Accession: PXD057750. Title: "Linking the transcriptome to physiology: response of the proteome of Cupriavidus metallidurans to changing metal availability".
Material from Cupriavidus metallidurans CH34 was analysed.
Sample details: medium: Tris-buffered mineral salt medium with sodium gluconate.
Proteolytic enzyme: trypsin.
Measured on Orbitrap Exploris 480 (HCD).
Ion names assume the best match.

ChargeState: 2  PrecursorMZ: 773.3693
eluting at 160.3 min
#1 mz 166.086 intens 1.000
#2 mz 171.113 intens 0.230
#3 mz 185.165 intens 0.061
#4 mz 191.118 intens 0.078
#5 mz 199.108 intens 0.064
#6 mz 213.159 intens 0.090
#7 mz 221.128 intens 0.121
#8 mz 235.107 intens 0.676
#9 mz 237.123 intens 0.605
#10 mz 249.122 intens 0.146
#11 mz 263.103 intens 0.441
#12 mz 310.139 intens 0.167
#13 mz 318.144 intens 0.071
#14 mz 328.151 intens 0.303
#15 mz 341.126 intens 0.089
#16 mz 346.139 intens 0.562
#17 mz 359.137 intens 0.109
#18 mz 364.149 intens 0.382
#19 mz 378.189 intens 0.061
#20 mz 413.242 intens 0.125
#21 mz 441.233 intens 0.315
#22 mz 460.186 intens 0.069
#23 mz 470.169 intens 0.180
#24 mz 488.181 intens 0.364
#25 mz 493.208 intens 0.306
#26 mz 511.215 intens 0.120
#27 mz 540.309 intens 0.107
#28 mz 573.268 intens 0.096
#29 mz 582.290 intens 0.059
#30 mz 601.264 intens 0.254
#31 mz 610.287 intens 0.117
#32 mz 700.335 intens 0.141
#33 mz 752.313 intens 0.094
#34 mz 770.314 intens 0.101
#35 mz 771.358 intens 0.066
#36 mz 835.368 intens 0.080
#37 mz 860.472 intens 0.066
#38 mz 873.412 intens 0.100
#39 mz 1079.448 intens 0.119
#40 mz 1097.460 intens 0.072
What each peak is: y1 at 166.086, VA internal at 171.113, IV-28 internal at 185.165, PT internal at 199.108, IV internal at 213.159, FT-28 internal at 221.128, a2 at 235.107, y2 at 237.123, FT internal at 249.122, b2 at 263.103, PTE-18 internal at 310.139, PTE internal at 328.151, C[Carbamidomethyl]PT-18 internal at 341.126, b3-18 at 346.139, C[Carbamidomethyl]PT internal at 359.137, b3 at 364.149, EIVA internal at 413.242, PTEI internal at 441.233, C[Carbamidomethyl]PTE internal at 488.181, b4-18 at 493.208, b4 at 511.215, a5 at 582.290, b5 at 610.287, b6-18 at 752.313, b6 at 770.314, b9-18 at 1079.448, b9 at 1097.460
Possible peptides:
1) DFTFVC[Carbamidomethyl]PTEIVAF | 99%
Modified residues: carbamidomethylation on C6 | Chemical formula: C73H104N14O21S | Calculated mass: 1544.7221 Da | Precursor error: +1.2 ppm | Matched intensity: 83% | Cleavages seen: 8 of 12 | Protein's organism: Cupriavidus metallidurans | Termini: one end was not made by the enzyme | Order not shown by the fragments: D1-F2, P7-E9, I10-V11